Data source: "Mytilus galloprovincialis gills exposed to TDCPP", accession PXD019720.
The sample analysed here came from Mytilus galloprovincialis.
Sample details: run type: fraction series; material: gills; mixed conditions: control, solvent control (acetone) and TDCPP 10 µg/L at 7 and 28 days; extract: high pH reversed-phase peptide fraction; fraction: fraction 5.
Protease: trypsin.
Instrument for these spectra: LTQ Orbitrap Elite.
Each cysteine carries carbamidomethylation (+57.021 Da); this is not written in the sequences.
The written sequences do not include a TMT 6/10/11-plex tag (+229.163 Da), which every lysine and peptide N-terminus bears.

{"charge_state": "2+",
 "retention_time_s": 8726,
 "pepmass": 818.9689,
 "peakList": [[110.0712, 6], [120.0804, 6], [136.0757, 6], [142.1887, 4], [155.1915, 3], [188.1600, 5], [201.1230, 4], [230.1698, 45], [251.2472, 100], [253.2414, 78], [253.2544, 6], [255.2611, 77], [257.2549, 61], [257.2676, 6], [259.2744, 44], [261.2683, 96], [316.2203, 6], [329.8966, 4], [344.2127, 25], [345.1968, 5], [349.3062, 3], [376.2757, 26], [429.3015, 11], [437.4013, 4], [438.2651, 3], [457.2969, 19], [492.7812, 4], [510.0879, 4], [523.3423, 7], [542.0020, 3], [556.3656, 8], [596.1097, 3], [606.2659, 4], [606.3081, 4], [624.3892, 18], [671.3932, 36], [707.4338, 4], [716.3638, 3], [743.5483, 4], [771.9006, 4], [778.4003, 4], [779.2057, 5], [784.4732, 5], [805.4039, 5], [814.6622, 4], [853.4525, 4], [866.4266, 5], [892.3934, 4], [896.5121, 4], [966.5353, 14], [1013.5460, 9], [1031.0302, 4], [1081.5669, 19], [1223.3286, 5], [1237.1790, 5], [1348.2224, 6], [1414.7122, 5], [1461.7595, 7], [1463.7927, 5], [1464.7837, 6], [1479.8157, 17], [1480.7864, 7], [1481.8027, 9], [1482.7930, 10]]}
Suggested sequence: NLVDINDTFK
How sure: 0.99
Precursor error: -0.3 ppm | Matched intensity: 28% | Bonds covered: 8 of 9 | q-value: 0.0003 | Protein match: Dynein heavy chain, axonemal (MGAL_10B071738, A0A8B6E1I1) | Residues: 3427-3436 | Measured neutral mass: 1635.923 Da
Ions assigned:
- y1, 376.2757
- y2, 523.3423
- y3, 624.3892
- y5, 853.4525
- y6, 966.5353
- y7, 1081.5669
- b1, 344.2127
- b2, 457.2969
- b3, 556.3656
- b4, 671.3932
- b5, 784.4732
- b7, 1013.5460
- a1, 316.2203
- a2, 429.3015
- imm F, 120.0804
- cleaved tag, 230.1698